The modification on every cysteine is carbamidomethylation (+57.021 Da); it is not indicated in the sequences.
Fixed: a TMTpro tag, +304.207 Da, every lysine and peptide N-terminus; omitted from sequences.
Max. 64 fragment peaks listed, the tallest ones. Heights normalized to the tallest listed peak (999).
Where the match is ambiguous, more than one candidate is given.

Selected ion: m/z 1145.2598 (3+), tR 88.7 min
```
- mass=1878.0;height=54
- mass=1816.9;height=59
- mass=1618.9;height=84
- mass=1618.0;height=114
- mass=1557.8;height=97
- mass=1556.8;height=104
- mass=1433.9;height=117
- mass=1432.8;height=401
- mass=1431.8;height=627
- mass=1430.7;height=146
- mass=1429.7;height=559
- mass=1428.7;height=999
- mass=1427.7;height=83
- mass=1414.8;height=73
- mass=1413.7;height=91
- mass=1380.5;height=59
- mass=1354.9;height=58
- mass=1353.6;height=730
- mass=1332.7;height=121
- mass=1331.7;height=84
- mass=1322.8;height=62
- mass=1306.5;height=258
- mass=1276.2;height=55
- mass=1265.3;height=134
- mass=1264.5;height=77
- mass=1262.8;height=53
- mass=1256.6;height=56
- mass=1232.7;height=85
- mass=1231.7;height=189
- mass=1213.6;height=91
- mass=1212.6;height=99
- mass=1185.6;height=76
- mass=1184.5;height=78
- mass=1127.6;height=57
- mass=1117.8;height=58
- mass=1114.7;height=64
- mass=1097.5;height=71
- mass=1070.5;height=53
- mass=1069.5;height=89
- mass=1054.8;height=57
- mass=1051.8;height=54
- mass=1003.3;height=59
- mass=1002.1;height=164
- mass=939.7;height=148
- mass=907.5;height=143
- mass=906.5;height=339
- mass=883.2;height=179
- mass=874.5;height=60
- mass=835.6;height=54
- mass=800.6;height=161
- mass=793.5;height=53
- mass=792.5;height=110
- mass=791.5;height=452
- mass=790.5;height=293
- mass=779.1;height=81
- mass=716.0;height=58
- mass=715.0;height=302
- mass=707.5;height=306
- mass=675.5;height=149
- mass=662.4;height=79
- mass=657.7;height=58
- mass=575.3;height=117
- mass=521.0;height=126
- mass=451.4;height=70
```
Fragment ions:
  1428.7 y9
  1431.8 b12
  1429.7 y9 13C
  791.5 y4
  1432.8 b12 13C
  906.5 y5
  715.0 y9^2+
  790.5 b5
  1231.7 b10
  883.2 b15^2+
  1002.1 y14^2+
  800.6 b14-18^2+
  675.5 b4
  939.7 b16^2+
  907.5 y5 13C
  1332.7 b11
  1618.0 b14
  792.5 y4 13C
  1556.8 y10
  1557.8 y10 13C
  1413.7 b12-18
  1069.5 y6
  1232.7 b10 13C
  1618.9 b14 13C
  1331.7 y8
  1427.7 b24^2+ or y23-18^2+
  779.1 y10^2+
  1184.5 y7
  1414.8 b12-18 13C
  451.4 y1
  1114.7 b9-18
  1322.8 y21^2+
  1816.9 y12
  1878.0 b16
  1051.8 y15^2+
  835.6 y11^2+
  1070.5 y6 13C
Suggested sequence: SGIIDPGSTVTVSVM[+15.9949]LQPFDYDPNEK (prob. 99%)
Modified residues: oxidation on M15
Formula: C140[13C]14H243N31[15N]4O50S
Monoisotopic mass: 3432.7620 Da
Matched intensity: 68%
Backbone bonds with an ion: 15 of 25
From protein: Vesicle-associated membrane protein-associated protein A (VAPA, Q9P0L0)
Location: 65-90
Species: Homo sapiens
Neutral mass: 3432.758 Da
Peptide ends: one end was not made by the enzyme
Order not shown by the fragments: S1-I4, P6-V10, S13-V14, P23-E25

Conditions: Sample organism: Homo sapiens. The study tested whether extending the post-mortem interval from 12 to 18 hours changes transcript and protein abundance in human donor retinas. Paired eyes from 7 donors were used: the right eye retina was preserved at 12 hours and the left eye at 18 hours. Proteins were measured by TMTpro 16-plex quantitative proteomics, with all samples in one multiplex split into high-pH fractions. Recorded for this sample: material: retina (macular punch inferior to fovea); mixed in multiplex: post-mortem interval 12 h and 18 h, 7 donors; fraction: high pH fraction 27% acetonitrile. Digestion: trypsin. The instrument in this experiment was Orbitrap Eclipse; ions were fragmented by CID. Low-resolution MS/MS; allow 0.5 m/z on fragment masses.